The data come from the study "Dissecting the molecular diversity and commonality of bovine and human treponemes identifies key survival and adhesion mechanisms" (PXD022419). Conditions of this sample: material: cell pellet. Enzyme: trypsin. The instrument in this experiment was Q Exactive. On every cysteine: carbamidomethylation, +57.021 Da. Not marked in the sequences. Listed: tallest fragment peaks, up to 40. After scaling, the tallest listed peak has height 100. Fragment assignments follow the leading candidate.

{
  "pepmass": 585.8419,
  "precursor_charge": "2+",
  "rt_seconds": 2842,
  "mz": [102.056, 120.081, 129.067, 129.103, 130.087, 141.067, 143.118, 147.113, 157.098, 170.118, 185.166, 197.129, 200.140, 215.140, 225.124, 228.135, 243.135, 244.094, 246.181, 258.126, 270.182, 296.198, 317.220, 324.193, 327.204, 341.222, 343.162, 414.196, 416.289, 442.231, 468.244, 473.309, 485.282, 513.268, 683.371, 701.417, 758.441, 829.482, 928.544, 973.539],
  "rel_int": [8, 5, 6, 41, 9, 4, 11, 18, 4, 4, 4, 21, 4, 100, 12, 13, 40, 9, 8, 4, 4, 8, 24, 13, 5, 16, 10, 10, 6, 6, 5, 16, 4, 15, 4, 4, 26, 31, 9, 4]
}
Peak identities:
- 147.113: y1
- 246.181: y2
- 317.220: y3
- 416.289: y4
- 473.309: y5
- 701.417: y7
- 758.441: y8
- 829.482: y9
- 928.544: y10
- 243.135: b2
- 129.103: y1-H2O
- 130.087: y1-NH3
- 225.124: b2-H2O
- 324.193: b3-H2O
- 102.056: a1
- 215.140: a2
- 129.067: internal AG
- 157.098: internal GV
- 228.135: internal VAG
- 244.094: internal AGD
- 270.182: internal IGV
- 327.204: internal GVAV
- 341.222: internal LVAG
- 343.162: internal VAGD
Assignment: ELVAGDIGVAVK (99%)
Chemical formula: C52H91N13O17
Mass error: +3.1 ppm
Bond coverage: 9 of 11
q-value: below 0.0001
Protein: Elongation factor G (fusA, A0A0B7GUM4)
Neutral mass: 1169.669 Da
Order taken from the database: E1-L2, D6-I7